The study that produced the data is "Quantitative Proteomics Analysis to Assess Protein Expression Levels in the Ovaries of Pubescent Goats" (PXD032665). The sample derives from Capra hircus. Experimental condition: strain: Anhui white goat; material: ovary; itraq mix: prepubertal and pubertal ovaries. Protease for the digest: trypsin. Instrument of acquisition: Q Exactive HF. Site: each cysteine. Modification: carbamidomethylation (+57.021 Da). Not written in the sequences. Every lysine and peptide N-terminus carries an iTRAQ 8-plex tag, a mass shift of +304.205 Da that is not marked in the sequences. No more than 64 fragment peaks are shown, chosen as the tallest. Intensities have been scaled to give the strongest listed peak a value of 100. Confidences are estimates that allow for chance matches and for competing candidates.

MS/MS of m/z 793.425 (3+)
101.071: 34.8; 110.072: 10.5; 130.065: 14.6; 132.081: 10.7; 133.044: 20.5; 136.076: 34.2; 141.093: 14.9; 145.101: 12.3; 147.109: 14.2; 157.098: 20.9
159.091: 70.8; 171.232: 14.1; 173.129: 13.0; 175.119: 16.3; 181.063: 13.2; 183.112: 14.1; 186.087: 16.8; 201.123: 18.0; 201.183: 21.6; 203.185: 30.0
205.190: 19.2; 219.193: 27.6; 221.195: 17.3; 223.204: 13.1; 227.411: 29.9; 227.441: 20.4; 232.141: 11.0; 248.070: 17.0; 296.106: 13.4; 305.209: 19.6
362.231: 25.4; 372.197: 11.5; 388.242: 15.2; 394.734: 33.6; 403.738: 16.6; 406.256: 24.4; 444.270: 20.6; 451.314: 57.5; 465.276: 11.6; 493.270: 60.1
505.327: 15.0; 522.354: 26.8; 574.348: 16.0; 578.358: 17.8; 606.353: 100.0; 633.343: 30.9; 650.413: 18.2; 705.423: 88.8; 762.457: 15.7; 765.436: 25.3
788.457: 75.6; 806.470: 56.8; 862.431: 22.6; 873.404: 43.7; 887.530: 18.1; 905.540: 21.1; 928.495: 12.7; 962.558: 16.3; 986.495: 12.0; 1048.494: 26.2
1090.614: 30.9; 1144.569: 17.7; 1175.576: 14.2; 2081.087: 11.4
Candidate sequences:
1) GMLVTVGQLSCYDQAK	99%
Monoisotopic mass: 2377.2595 Da; Matched intensity: 55%; Backbone bonds with an ion: 13 of 15
Ion assignments:
mz,ion
101.071,Imm-Q
133.044,Imm-C(cam)
136.076,Imm-Y
157.098,int VG
173.129,int VT-CO
183.112,int VT-H2O
186.087,int GQ
201.123,int VT
248.070,int SC
305.209,tag ion
362.231,b1
451.314,y1
465.276,a2
493.270,b2
505.327,y2-NH3
522.354,y2
578.358,a3
606.353,b3
650.413,y3
705.423,b4
765.436,y4
788.457,b5-H2O
806.470,b5
887.530,b6-H2O
905.540,b6
928.495,y5
962.558,b7
1090.614,b8